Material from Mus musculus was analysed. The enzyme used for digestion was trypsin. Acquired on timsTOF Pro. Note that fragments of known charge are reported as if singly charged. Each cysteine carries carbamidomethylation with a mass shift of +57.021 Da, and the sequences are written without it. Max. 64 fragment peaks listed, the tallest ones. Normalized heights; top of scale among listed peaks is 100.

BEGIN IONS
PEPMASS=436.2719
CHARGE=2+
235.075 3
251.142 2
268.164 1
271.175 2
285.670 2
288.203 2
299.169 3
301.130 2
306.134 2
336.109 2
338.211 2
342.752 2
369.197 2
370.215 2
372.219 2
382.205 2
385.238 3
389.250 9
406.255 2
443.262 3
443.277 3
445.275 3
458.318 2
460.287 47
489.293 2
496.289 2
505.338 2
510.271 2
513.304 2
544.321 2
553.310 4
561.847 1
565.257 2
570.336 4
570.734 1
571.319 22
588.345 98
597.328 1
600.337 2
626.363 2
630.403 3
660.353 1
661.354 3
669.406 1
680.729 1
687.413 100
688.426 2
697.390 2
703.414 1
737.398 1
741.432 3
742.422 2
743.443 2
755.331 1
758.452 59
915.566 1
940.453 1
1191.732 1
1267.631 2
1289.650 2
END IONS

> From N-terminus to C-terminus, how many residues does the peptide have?
The peptide has 8 residues.

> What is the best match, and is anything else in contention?
LAVQATLR (99%)

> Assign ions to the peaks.
m/z 271.18: y(2)-NH3
m/z 285.67: y(5)-H2O 2+
m/z 288.20: y(2)
m/z 299.17: int(AVQ)
m/z 389.25: y(3)
m/z 443.26: y(4)-NH3
m/z 460.29: y(4)
m/z 570.34: y(5)-H2O
m/z 571.32: y(5)-NH3
m/z 588.35: y(5)
m/z 669.41: y(6)-H2O
m/z 687.41: y(6)
m/z 758.45: y(7)